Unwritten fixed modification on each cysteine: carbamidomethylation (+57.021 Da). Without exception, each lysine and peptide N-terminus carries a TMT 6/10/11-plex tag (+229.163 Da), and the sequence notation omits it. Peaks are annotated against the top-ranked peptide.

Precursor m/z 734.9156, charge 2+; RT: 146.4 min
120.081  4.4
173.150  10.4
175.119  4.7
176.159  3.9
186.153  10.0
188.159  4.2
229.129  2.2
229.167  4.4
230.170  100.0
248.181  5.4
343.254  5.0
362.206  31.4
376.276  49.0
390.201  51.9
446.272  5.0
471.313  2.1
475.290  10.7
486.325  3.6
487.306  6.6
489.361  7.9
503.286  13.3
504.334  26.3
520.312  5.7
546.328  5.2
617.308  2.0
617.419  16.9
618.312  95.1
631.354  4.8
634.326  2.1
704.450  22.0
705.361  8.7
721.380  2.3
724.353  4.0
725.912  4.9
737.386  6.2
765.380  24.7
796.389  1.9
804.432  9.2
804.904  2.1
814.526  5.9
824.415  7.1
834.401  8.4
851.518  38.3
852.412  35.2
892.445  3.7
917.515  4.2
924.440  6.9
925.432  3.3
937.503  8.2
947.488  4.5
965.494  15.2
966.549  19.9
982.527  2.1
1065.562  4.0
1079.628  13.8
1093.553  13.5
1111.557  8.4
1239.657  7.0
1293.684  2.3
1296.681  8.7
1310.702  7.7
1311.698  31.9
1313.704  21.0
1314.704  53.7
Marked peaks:
ion	m/z
y1	376.276
y2	504.334
y3	617.419
y4	704.450
y5	851.518
y6	966.549
y7	1079.628
b1	390.201
b2	503.286
b3	618.312
b4	765.380
b5	852.412
b6	965.494
b7	1093.553
y2-18	486.325
y2-17	487.306
b5-18	834.401
b6-18	947.488
a1	362.206
a2	475.290
a4	737.386
a5	824.415
a6	937.503
a7	1065.562
p-18(2+)	725.912
immonium F	120.081
tag ion	230.170
Best hit: CLDFSLQK, probability 0.99
Modified residues: only the fixed ones
Chemical formula: C60[13C]8H111N13[15N]2O18S
Calculated mass: 1467.8161 Da
Mass error: +0.4 ppm
Intensity explained: 69%
Bond coverage: 7 of 7
Protein: T-complex protein 1 subunit alpha (TCP1, P17987)
Taxon: Homo sapiens
Precursor neutral mass: 1467.817 Da
Order taken from the database: none

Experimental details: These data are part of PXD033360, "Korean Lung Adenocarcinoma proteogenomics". Sample origin: Homo sapiens. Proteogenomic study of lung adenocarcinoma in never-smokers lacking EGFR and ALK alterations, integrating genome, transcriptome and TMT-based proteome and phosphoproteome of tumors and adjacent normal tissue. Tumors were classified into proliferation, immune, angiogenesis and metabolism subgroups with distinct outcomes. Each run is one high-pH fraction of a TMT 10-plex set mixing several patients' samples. The sample was digested using trypsin. Which instrument and fragmentation? Q Exactive and HCD.